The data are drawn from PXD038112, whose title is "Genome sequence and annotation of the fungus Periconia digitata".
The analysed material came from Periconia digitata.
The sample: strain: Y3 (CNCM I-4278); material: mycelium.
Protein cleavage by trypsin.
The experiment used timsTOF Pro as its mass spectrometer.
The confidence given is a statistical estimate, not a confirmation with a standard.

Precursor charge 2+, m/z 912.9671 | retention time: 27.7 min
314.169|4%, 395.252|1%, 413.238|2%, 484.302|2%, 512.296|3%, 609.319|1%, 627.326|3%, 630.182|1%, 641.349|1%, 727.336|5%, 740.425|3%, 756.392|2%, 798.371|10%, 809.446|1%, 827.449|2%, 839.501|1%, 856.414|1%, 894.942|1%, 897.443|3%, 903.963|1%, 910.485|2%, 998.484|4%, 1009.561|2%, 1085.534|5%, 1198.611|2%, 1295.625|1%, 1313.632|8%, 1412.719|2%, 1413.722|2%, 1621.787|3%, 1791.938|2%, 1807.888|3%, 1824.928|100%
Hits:
1. IAEVVDLSTVAGEQEHK, 0.99
Modified residues: none | Elemental formula: C78H129N21O29 | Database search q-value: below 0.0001 | Source protein: Peptidase S59 domain-containing protein (PDIGIT_LOCUS3755, A0A9W4XS24) | Residues: 1413-1429 | Precursor neutral mass: 1823.920 Da | Order taken from the database: A2-E3, G12-Q14, E15-K17
Assigned peaks: 727.336 (y6); 798.371 (y7); 897.443 (y8); 998.484 (y9); 1085.534 (y10); 1198.611 (y11); 1313.632 (y12); 756.392 (y14 2+); 856.414 (y16 2+); 314.169 (b3); 413.238 (b4); 627.326 (b6); 740.425 (b7); 827.449 (b8); 1412.719 (b14); 1295.625 (y12-H2O); 609.319 (b6-H2O); 809.446 (b8-H2O); 910.485 (b9-H2O); 1009.561 (b10-H2O); 903.963 (precursor-H2O 2+); 1824.928 (precursor); 1413.722 (b14 M+1)